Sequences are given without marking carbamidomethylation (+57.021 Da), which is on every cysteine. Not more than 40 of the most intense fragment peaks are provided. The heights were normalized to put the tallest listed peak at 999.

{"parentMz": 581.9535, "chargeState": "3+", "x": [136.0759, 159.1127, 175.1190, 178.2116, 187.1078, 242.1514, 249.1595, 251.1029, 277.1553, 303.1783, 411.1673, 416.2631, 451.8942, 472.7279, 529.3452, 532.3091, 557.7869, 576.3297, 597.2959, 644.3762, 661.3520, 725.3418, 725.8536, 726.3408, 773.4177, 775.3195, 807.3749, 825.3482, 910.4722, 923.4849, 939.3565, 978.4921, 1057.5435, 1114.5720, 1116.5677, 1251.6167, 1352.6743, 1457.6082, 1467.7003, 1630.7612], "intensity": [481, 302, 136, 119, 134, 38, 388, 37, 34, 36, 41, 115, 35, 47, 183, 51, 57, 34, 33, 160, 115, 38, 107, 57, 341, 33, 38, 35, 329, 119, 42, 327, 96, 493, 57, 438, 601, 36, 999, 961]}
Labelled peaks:
136.0759: immonium Y
175.1190: y1
242.1514: int(IQ)
249.1595: a2
277.1553: b2
303.1783: y2
416.2631: y3
529.3452: y4
557.7869: y9++
644.3762: y5
725.3418: y12-H2O++
773.4177: y6
807.3749: y13-NH3++
910.4722: y7
1057.5435: y8
1114.5720: y9
1251.6167: y10
1352.6743: y11
1467.7003: y12
1630.7612: y13
Peptide call: LYDTHGFHEDIIQR
Assignment confidence: secure
Modifications: none; Precursor mass error: +0.6 ppm; Explained intensity: 77%; Cleavages seen: 13 of 13; Protein's organism: Trichoplusia ni; Observed mass: 1742.839 Da; Residues whose order the peaks leave open: none

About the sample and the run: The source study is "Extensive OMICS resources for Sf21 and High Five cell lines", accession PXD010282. The study's record names Spodoptera frugiperda and Trichoplusia ni. Recorded for this sample: strain: High Five; material: cells; extract: tryptic peptides, high pH reversed-phase prefractionated; method: MaxQuant Andromeda peak list, HCD FTMS. Protease used: trypsin. Processing: isotope clusters collapsed and converted to charge 1; other peaks left as measured.